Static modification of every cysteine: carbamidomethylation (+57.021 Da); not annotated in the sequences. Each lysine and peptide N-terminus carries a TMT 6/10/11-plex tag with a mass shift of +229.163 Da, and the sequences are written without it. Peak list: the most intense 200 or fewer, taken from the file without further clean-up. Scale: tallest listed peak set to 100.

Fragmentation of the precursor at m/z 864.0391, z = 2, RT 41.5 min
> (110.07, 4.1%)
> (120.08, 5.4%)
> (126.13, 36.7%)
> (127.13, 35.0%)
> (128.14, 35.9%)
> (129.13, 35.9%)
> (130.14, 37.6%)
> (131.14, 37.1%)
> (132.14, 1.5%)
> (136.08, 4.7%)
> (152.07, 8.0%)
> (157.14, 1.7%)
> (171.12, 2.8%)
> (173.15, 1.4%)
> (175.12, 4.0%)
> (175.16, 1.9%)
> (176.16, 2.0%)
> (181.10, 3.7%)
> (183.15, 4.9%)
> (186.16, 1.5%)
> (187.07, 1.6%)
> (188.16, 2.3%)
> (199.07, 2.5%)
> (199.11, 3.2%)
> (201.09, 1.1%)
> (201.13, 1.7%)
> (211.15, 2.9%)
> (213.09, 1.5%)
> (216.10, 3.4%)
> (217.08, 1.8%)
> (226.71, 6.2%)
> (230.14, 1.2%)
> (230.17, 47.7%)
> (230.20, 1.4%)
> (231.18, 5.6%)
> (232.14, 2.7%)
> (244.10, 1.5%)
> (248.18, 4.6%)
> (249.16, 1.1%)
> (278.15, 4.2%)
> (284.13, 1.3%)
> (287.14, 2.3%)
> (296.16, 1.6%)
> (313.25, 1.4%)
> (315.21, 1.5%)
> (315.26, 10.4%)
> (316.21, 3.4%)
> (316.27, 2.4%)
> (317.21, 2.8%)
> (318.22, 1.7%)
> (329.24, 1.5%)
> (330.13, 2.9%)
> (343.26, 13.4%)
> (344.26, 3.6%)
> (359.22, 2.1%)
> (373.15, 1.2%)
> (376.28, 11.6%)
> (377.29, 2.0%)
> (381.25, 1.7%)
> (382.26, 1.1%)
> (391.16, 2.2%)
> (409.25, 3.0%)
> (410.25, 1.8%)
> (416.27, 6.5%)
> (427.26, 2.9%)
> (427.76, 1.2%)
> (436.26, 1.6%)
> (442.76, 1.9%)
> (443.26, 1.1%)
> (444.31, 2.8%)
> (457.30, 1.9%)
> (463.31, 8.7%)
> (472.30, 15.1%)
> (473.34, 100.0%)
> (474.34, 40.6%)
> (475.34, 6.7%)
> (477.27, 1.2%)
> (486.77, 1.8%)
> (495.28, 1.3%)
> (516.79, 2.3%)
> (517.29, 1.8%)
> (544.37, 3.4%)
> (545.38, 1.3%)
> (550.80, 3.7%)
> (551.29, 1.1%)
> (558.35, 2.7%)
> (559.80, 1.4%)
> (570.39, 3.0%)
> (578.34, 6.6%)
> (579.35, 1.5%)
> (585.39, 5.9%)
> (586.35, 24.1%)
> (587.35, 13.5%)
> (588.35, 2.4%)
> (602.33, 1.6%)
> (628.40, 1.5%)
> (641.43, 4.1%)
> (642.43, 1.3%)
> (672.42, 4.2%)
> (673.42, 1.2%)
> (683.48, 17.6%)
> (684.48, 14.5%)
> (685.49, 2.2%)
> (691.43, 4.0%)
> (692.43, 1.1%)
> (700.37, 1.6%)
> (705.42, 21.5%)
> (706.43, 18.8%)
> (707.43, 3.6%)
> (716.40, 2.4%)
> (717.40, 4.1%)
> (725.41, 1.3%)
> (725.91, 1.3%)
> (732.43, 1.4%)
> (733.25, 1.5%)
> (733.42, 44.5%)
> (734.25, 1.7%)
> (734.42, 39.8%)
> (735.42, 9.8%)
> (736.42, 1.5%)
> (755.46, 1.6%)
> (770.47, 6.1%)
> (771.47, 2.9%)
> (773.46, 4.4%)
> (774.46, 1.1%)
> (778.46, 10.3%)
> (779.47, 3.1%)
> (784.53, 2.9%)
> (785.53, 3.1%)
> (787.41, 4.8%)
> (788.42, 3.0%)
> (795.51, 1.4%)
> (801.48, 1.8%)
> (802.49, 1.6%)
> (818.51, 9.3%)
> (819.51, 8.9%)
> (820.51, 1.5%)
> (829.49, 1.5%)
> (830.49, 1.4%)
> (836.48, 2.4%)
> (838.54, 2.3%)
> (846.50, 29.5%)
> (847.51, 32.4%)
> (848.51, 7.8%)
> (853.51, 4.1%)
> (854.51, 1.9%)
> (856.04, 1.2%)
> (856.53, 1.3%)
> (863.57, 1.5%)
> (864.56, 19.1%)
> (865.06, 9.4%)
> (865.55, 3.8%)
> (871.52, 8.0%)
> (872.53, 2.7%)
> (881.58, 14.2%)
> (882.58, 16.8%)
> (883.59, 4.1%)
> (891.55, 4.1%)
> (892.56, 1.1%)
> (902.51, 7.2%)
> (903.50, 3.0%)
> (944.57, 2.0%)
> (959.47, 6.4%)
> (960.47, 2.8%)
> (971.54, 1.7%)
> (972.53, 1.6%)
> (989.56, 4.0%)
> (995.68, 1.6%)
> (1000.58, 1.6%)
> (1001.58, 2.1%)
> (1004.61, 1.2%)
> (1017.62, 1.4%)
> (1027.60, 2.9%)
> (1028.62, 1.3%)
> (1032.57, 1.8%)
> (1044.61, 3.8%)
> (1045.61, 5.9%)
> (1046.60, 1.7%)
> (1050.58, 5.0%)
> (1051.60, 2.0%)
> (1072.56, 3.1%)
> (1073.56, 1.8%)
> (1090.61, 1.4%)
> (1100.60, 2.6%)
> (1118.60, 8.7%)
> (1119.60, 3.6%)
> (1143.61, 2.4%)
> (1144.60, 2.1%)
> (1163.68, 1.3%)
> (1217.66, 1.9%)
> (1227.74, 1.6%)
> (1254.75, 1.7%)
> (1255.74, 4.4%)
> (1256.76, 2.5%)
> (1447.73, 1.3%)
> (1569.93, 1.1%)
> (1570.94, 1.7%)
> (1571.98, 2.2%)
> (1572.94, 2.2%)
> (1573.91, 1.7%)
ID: IENFIPTPIPK (99%)
Mods: only the fixed ones | Chemical formula: C77[13C]8H137N15[15N]2O20 | Calculated mass: 1726.0435 Da | Error: +11.7 ppm | Matched intensity: 64% | Bond coverage: 9 of 10 | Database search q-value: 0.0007 | Neutral mass: 1726.064 Da | Order taken from the database: P8-I9
Annotation: 473.34 y(2) | 230.17 cleaved tag | 733.42 b(4) | 474.34 y(2) iso1 | 734.42 b(4) iso1 | 130.14 reporter ion | 131.14 reporter ion | 126.13 reporter ion | 129.13 reporter ion | 128.14 reporter ion | 127.13 reporter ion | 846.50 b(5) | 586.35 b(3) | 705.42 a(4) | 706.43 a(4) iso1 | 683.48 y(4) | 472.30 b(2) | 684.48 y(4) iso1 | 881.58 y(6) | 587.35 b(3) iso1 | 343.26 b(1) | 376.28 y(1) | 315.26 a(1) | 735.42 b(4) iso2 | 818.51 a(5) | 819.51 a(5) iso1 | 475.34 y(2) iso2 | 231.18 cleaved tag iso1 | 120.08 immonium F | 183.15 int. IP-CO | 278.15 int. PTP-H2O | 1044.61 b(7) | 181.10 int. PT-H2O | 707.43 a(4) iso2 | 344.26 b(1) iso1 | 216.10 int. EN-CO | 199.11 int. PT | 409.25 int. IPTP | 784.53 y(5) | 211.15 int. IP | 444.31 a(2) | 171.12 int. PT-CO | 558.35 a(3) | 588.35 b(3) iso2 | 316.27 a(1) iso1 | 391.16 int. ENF | 685.49 y(4) iso2 | 377.29 y(1) iso1 | 410.25 int. IPTP iso1 | 1254.75 b(9) | 296.16 int. PTP | 244.10 int. EN | 736.42 b(4) iso3 | 132.14 reporter ion iso1 | 628.40 y(9)++ | 820.51 a(5) iso2

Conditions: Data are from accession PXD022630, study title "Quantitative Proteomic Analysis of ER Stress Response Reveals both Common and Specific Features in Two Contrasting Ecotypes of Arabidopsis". The sample derives from Arabidopsis thaliana. Recorded for this sample: material: whole seedlings. The peptides result from digestion with trypsin. Acquisition details: instrument Q Exactive, fragmentation HCD.